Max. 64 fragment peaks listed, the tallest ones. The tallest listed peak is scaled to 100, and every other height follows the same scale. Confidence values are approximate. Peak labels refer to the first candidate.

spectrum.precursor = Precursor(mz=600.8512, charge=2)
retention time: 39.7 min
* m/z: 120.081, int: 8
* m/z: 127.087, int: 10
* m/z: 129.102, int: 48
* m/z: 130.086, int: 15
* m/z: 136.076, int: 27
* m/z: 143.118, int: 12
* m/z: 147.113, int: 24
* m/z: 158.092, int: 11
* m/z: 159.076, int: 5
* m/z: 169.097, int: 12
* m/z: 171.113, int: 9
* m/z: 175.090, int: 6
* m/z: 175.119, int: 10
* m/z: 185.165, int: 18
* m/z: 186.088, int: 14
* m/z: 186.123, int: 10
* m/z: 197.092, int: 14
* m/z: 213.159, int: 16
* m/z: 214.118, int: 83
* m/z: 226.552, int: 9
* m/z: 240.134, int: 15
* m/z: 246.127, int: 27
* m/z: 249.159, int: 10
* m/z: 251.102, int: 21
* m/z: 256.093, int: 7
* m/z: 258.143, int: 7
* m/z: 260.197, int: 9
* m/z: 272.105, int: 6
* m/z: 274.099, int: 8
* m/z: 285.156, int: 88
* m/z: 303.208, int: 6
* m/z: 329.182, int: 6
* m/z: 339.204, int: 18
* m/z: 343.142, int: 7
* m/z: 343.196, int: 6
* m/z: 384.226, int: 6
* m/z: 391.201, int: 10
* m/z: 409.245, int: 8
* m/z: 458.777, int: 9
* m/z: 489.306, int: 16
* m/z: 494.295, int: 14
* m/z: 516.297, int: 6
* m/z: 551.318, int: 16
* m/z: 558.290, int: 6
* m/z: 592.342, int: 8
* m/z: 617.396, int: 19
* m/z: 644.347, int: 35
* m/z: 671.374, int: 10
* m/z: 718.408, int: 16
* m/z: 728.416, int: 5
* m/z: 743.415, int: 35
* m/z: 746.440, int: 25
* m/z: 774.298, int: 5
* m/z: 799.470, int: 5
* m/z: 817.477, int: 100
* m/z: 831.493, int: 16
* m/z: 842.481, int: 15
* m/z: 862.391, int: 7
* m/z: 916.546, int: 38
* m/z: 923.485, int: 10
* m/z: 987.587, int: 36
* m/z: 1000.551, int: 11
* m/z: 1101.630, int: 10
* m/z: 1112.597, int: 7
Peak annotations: y1 at 147.113 | y2 at 260.197 | y4 at 489.306 | y5 at 617.396 | y6 at 746.440 | y7 at 817.477 | y7(2+) at 409.245 | y8 at 916.546 | y8(2+) at 458.777 | y9 at 987.587 | y9(2+) at 494.295 | y10 at 1101.630 | y10(2+) at 551.318 | b2 at 214.118 | b3 at 285.156 | b4 at 384.226 | y1-H2O at 129.102 | y1-NH3 at 130.086 | y7-H2O at 799.470 | b2-NH3 at 197.092 | a2 at 186.123 | parent-NH3(2+) at 592.342 | internal AV-CO at 143.118 | internal NA-CO at 158.092 | internal AV at 171.113 | internal NA at 186.088 | internal EK-H2O at 240.134 | internal EK at 258.143 | internal AEK at 329.182 | internal TQL at 343.196
ID: VNAVAEKTQLK - 99%
Elemental formula: C52H93N15O17 | Theoretical neutral mass: 1199.6874 Da | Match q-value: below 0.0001

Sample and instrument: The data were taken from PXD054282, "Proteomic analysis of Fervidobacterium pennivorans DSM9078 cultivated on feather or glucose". The sample was sourced from Fervidobacterium pennivorans DSM 9078. Recorded for this sample: strain: DSM 9078; genome: CP003260. Proteins were subjected to digestion with trypsin. The peptides were measured on Orbitrap Exploris 480.